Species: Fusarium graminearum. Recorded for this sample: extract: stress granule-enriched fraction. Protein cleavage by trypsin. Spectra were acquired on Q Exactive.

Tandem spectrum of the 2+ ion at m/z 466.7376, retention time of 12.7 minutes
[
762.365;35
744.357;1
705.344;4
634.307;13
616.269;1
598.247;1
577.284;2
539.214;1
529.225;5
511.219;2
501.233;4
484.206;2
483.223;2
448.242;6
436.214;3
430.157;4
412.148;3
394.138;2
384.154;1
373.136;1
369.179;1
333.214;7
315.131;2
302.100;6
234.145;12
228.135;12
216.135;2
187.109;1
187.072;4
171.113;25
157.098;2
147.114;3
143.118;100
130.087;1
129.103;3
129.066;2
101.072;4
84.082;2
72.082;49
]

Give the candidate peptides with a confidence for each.
AVGAGEDVSK [0.99]

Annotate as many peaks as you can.
72.082: immonium V
84.082: immonium K-NH3
101.072: internal GA-CO
129.066: internal GA
129.103: y1-H2O
130.087: y1-NH3
143.118: a2
147.114: y1
157.098: internal VG
171.113: b2
187.072: internal GE
187.109: internal VS
216.135: y2-H2O
228.135: b3
234.145: y2
302.100: internal GED
315.131: internal GAGE
333.214: y3
373.136: internal AGED
448.242: y4
577.284: y5
634.307: y6
705.344: y7
744.357: y8-H2O
762.365: y8

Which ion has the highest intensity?
m/z 143.118 is a2: the first 2 residues (AV), charge 1+, minus CO.